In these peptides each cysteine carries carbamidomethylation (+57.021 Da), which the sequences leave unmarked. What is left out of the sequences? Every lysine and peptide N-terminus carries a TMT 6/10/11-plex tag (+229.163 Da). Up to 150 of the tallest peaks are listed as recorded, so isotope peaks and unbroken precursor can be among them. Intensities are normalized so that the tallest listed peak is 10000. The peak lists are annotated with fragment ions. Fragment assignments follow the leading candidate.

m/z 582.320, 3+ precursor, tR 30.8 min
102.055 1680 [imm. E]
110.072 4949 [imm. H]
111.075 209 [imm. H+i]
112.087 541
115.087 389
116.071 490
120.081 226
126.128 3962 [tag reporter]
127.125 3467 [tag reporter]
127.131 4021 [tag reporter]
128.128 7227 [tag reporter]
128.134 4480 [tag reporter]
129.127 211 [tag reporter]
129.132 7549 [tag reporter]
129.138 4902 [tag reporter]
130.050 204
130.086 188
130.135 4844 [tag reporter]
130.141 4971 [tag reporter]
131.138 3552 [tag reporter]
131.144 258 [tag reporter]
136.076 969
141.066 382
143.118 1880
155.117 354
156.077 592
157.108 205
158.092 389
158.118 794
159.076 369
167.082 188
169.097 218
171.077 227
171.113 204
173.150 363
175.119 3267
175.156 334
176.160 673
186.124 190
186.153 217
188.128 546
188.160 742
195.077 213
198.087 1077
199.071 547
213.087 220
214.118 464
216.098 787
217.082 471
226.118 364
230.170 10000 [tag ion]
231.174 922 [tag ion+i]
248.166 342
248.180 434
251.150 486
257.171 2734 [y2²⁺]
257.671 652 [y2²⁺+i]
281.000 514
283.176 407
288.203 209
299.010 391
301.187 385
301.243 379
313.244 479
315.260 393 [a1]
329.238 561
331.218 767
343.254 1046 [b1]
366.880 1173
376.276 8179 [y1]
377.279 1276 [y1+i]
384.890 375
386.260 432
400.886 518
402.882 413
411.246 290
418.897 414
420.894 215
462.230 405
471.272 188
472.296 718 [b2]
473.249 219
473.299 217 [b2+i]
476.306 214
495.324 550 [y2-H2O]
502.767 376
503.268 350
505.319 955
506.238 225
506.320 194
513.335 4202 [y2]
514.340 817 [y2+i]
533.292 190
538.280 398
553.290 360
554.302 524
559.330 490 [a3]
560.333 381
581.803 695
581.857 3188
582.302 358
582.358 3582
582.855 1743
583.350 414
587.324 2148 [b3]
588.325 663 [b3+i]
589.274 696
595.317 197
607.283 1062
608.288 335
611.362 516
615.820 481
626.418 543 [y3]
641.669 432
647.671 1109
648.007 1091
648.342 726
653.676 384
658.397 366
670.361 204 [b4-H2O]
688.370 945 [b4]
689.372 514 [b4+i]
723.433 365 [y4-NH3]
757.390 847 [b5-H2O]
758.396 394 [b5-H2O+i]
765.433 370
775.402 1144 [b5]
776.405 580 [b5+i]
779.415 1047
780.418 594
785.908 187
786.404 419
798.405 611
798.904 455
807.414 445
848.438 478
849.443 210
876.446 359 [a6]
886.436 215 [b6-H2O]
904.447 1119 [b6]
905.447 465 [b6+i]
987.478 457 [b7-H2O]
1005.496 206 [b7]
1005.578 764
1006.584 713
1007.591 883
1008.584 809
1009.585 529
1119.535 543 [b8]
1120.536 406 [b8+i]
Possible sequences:
#1 LEDTSETNLHK | very high
Modifications: only the fixed ones; Molecular formula: C69[13C]8H127N17[15N]2O26; Bond coverage: 10 of 10; Species: Mus musculus; Observed mass: 1743.938 Da; Order taken from the database: none

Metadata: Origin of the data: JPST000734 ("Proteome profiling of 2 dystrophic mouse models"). Material from Mus musculus was analysed. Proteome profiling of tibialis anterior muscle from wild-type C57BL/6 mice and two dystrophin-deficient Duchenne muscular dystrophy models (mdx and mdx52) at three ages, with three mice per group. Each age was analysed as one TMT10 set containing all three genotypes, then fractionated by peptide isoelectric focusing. The protease here was trypsin. Spectra from Q Exactive, fragmentation method HCD.